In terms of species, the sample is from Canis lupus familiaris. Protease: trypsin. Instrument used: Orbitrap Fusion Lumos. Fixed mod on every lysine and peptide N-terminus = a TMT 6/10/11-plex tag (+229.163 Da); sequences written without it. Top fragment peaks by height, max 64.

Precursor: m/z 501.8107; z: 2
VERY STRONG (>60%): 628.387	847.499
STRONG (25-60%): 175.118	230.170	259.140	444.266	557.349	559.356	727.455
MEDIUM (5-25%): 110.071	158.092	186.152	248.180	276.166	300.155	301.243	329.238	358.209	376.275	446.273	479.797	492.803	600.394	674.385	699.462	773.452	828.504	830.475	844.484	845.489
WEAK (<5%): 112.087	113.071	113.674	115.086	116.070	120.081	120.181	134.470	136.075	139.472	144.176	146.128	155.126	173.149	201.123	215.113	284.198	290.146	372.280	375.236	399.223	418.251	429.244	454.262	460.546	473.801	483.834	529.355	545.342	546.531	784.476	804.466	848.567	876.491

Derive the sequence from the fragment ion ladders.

At charge 2+, a precursor m/z of 501.8107 gives a neutral mass of 1001.607 Da.

The y ions, taken from the C-terminus, build up from water plus a proton (19.018):
y1 175.118: +156.100 = R
y2 276.166: +101.048 = T
y3 375.236: +99.070 = V
y4 446.273: +71.037 = A
y5 559.356: +113.083 = L/I
y6 674.385: +115.029 = D
From the final y ion to the full peptide (MH+): 328.23 = V with the terminal +229.16

b fragments, read from the N-terminus, starting with one proton (1.007):
b1 329.238: +328.231 = V with the terminal +229.16
b2 444.266: +115.028 = D
b3 557.349: +113.083 = L/I
b4 628.387: +71.038 = A
b5 727.455: +99.068 = V
b6 828.504: +101.049 = T
Delta (MH+ - H2O - last b): 156.10 = R

The sequence assigned to this spectrum is VDLAVTR, and its computed mass is 1001.607 Da. The steps do not tell L from I, so the letters chosen there are not shown by the ladders.

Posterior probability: 0.99
Ions assigned: 175.12 = y1, 276.17 = y2, 375.24 = y3, 446.27 = y4, 559.36 = y5, 674.39 = y6, 329.24 = b1, 444.27 = b2, 557.35 = b3, 628.39 = b4, 727.46 = b5, 828.50 = b6, 158.09 = y1-17, 259.14 = y2-17, 358.21 = y3-17, 429.24 = y4-17, 301.24 = a1, 529.36 = a3, 600.39 = a4, 699.46 = a5, 492.80 = p-18^2+, 201.12 = int. VT, 284.20 = int. LAV, 300.16 = int. DLA, 399.22 = int. DLAV, 112.09 = imm R-17, 230.17 = cleaved tag